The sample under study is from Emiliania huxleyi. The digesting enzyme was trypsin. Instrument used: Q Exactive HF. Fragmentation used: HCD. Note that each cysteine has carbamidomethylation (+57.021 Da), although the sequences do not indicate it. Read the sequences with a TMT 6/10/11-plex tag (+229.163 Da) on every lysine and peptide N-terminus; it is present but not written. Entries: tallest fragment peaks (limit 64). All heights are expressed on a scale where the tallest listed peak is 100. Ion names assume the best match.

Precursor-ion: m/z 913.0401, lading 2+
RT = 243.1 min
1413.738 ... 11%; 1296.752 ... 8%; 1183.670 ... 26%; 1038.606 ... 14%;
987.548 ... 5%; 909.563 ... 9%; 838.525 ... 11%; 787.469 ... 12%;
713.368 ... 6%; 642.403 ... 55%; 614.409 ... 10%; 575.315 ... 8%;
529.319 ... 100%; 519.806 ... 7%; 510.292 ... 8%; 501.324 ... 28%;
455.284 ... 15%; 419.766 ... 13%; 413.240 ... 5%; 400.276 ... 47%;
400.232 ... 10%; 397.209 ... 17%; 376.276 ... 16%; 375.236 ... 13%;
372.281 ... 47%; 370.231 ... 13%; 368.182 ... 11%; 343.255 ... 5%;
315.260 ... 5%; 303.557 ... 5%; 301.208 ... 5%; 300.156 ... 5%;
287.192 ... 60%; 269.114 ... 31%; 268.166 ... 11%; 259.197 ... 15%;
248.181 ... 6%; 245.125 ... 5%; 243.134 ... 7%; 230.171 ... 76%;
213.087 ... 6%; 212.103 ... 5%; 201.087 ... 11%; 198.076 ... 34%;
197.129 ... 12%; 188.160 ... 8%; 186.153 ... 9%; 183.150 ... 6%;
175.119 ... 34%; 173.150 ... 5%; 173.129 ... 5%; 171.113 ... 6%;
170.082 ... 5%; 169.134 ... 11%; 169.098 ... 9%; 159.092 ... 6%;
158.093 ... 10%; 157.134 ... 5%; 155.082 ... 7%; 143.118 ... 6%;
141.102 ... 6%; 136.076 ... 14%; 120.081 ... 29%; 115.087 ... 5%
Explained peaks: 175.119: y1 +R; 375.236: y3 +LS; 575.315: y5 +AE; 787.469: y7 +LV; 987.548: y9 +AE; 1183.670: y11 +PV; 1296.752: y12 +L; 287.192: b1 +G; 400.276: b2 +I; 529.319: b3 +E; 642.403: b4 +L; 838.525: b6 +PV; 909.563: b7 +A; 1038.606: b8 +E; 158.093: y1-NH3; 245.125: y2-NH3; 259.197: a1; 372.281: a2; 501.324: a3; 614.409: a4; 143.118: int. VA-CO; 169.134: int. PV-CO; 171.113: int. VA; 197.129: int. PV; 201.087: int. AE; 243.134: int. IE; 268.166: int. PVA; 300.156: int. VAE; 397.209: int. PVAE; 413.240: int. VAEL; 510.292: int. PVAEL; 230.171: whole tag
Putative peptide: GIELPVAELVAELSR
Reliability: almost certain, 99%
Monoisotopic mass: 1824.0560 Da; Precursor mass error: +5.3 ppm; Intensity explained: 68%; Backbone bonds with an ion: 10 of 14; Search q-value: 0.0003; Observed mass: 1824.066 Da